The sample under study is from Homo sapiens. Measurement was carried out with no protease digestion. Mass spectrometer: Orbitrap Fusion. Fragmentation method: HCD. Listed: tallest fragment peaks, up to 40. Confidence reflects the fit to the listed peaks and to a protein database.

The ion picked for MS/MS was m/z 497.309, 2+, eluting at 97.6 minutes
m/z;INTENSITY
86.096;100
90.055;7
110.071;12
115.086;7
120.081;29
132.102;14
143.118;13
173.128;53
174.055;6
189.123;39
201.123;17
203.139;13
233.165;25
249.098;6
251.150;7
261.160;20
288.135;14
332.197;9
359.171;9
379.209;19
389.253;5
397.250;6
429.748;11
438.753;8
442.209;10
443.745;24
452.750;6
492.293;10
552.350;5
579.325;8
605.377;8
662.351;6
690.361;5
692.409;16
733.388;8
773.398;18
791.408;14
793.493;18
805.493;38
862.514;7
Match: SLLQHLIGL [0.99]
Molecular formula: C46H80N12O12
Theoretical neutral mass: 992.6019 Da
Explained intensity: 58%
Backbone bonds with an ion: 6 of 8
Protein match: Melanoma antigen preferentially expressed in tumors (PRAME, P78395)
Position in protein: 425-433
Order not fixed by the main ion series: S1-L2, L3-Q4
Marked peaks:
y1: 132.102
y2: 189.123
y5: 552.350
y7: 793.493
y7^2+: 397.250
b2: 201.123
b5: 579.325
b6: 692.409
b7: 805.493
b8: 862.514
y6-17^2+: 332.197
a2: 173.128
int(HL): 251.150
int(LQH): 379.209
int(LLQH): 492.293
imm(L/I): 86.096
imm(H): 110.071